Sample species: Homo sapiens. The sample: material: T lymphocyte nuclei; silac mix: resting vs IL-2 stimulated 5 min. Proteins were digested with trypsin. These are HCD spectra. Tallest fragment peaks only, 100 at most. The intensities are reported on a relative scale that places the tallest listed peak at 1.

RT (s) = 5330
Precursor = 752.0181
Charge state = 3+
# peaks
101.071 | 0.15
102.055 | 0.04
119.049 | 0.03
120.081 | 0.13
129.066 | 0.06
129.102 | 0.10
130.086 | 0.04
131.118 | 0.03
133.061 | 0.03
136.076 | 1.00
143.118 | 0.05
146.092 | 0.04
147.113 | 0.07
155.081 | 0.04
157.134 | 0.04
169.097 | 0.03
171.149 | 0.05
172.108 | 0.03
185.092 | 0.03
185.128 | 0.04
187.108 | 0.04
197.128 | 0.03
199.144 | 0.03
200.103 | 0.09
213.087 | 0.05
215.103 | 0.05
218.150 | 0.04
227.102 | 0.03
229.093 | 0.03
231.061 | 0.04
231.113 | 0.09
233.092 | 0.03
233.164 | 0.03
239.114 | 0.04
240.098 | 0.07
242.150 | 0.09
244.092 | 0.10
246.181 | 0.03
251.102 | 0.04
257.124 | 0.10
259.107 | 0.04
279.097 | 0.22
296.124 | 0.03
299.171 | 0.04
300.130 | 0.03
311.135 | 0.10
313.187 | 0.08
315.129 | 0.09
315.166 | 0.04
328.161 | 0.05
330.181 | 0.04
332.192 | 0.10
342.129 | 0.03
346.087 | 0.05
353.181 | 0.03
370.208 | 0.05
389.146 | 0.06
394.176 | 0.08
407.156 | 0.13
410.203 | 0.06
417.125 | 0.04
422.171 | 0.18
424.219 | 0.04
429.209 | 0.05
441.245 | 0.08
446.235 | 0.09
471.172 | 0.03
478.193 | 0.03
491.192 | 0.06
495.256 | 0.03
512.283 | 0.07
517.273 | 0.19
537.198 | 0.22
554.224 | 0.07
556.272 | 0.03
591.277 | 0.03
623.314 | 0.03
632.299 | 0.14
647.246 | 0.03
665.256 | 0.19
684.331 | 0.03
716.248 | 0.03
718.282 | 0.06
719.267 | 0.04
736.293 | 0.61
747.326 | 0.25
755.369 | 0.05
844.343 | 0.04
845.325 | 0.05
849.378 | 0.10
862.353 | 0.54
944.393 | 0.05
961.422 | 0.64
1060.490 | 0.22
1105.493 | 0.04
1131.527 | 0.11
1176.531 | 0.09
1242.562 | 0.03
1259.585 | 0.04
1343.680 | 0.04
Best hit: QFYDQALQQAVVDDDANNAK picked at isotope +1
ID confidence: 0.80
Precursor neutral mass: 2253.032 Da (M+1 peak)
What each peak is:
147.113  y1
218.150  y2
332.192  y3
446.235  y4
517.273  y5
632.299  y6
747.326  y7
862.353  y8
961.422  y9
1060.490  y10
1131.527  y11
1259.585  y12
554.224  b4
129.102  y1-H2O
130.086  y1-NH3
315.166  y3-NH3
429.209  y4-NH3
844.343  y8-H2O
845.325  y8-NH3
944.393  y9-NH3
1242.562  y12-NH3
259.107  b2-NH3
422.171  b3-NH3
537.198  b4-NH3
665.256  b5-NH3
736.293  b6-NH3
849.378  b7-NH3
1105.493  b9-NH3
1176.531  b10-NH3
101.071  a1
157.134  int AL-CO
171.149  int VV-CO
172.108  int QA-CO
185.128  int AL
187.108  int VD-CO
199.144  int VV
200.103  int QA
215.103  int VD
229.093  int NN
231.061  int DD
242.150  int LQ
244.092  int DQ
251.102  int YD-CO
257.124  int QQ
279.097  int YD
299.171  int QAV
300.130  int ANN
313.187  int QAL
315.129  int DQA
328.161  int QQA
346.087  int DDD
370.208  int LQQ
407.156  int YDQ
417.125  int DDDA
441.245  int QALQ
478.193  int YDQA
120.081  Imm-F
136.076  Imm-Y